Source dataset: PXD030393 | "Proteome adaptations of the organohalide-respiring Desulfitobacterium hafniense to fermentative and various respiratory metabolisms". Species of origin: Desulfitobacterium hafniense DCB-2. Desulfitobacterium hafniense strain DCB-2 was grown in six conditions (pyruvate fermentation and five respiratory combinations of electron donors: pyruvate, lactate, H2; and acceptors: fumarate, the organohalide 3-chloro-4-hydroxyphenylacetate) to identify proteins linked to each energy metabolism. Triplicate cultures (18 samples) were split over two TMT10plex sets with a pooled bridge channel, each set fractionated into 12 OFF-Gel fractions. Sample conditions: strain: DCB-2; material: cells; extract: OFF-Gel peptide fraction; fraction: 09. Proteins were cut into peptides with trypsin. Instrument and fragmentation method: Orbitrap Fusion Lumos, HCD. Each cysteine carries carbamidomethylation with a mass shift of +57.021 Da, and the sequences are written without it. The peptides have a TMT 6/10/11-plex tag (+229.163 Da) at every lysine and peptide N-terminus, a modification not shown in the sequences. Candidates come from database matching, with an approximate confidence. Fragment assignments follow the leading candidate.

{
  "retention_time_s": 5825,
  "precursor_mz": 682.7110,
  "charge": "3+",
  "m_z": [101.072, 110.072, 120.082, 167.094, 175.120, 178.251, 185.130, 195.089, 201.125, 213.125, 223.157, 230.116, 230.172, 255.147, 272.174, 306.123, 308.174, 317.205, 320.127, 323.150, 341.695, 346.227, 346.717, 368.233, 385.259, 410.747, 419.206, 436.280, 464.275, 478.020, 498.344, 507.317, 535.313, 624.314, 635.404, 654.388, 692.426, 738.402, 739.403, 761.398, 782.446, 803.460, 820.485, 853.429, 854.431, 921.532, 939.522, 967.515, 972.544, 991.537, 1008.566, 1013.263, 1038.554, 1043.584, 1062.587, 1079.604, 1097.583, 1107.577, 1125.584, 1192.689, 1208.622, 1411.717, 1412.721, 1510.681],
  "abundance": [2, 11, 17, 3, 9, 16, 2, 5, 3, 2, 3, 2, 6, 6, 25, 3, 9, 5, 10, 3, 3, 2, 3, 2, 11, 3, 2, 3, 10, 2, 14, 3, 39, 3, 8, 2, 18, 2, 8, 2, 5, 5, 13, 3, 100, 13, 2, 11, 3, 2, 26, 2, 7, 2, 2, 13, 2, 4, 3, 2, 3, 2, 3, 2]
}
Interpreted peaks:
175.120,y1 +R
272.174,y2 +P
385.259,y3 +I
498.344,y4 +L
635.404,y5 +H
692.426,y6 +G
346.717,y6^2
820.485,y7 +Q
410.747,y7^2
921.532,y8 +T
1008.566,y9 +S
1079.604,y10 +A
1192.689,y11 +L
317.205,b1 +S
464.275,b2 +F
535.313,b3 +A
739.403,b5 +FG
854.431,b6 +D
967.515,b7 +L
1038.554,b8 +A
1125.584,b9 +S
1411.717,b12 +TQG
255.147,y2-17
368.233,y3-17
803.460,y7-17
991.537,y9-17
1062.587,y10-17
1107.577,b9-18
1208.622,b10-18
436.280,a2
507.317,a3
939.522,a7
167.094,internal-GH-28
185.130,internal-LA
195.089,internal-GH
230.116,internal-TQ
308.174,internal-GHL
320.127,internal-FGD
323.150,internal-QGH
101.072,imm Q
110.072,imm H
120.082,imm F
230.172,whole tag
1412.721,b12 isotope
Putative IDs:
1. SFAFGDLASTQGHLIPR (0.99)
Modifications: only the fixed ones; Elemental formula: C90[13C]4H145N24[15N]O26; Calculated monoisotopic mass: 2045.0897 Da; Mass error: +10.5 ppm; Backbone bonds with an ion: 15 of 16; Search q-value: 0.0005; From protein: Phosphonate ABC transporter, periplasmic phosphonate-binding protein (Dhaf_1203, B8G146); Observed mass: 2045.111 Da